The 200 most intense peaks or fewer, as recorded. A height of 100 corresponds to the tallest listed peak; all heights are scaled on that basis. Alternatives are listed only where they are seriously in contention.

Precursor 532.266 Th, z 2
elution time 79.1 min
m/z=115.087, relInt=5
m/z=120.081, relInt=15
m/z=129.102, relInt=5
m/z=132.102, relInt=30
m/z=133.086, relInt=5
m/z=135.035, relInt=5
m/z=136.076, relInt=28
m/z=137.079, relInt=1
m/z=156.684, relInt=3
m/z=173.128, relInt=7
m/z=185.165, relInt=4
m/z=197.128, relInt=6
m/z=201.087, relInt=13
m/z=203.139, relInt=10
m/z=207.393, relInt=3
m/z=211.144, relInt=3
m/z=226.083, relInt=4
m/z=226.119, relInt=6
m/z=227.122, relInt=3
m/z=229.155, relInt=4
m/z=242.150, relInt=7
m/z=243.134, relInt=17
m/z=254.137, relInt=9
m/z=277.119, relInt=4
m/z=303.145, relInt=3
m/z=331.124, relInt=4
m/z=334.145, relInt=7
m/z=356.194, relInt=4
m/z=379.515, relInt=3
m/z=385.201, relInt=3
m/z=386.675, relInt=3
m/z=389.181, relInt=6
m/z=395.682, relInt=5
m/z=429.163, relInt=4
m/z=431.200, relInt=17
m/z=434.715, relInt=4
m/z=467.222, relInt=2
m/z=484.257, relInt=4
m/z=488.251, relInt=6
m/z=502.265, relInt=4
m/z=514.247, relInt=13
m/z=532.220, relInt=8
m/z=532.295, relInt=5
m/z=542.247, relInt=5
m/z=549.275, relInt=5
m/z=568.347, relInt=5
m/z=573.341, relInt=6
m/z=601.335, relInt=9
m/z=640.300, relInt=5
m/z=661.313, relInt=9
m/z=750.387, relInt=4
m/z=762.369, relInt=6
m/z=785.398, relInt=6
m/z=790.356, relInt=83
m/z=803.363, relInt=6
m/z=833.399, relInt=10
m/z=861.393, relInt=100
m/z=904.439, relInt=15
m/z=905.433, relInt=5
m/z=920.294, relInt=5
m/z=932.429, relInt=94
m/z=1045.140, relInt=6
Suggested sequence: RPMEFEAAL
Posterior probability: 99%
Elemental formula: C47H74N12O14S | Matched intensity: 62% | Cleavages seen: 6 of 8 | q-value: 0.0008 | Protein: Akirin-1 (AKIRIN1, Q9H9L7) | Organism: Homo sapiens
Fragment assignments: y1 at 132.102; y2 at 203.139; b3 at 385.201; b4 at 514.247; b5 at 661.313; b6 at 790.356; b6^2 at 395.682; b7 at 861.393; b7^2 at 431.200; b8 at 932.429; b6-H2O^2 at 386.675; a7 at 833.399; a8 at 904.439; internal EA at 201.087; internal EF at 277.119; imm. F at 120.081

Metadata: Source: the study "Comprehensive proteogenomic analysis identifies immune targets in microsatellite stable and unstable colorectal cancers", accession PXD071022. The origin of the sample is Homo sapiens. Recorded for this sample: material: primary tumor tissue (rectum); clinical group: rectum adenocarcinoma; extract: HLA class I peptides (W6/32 immunoprecipitation). No digest: the peptides were measured without adding a protease. The instrument in this experiment was Orbitrap Ascend.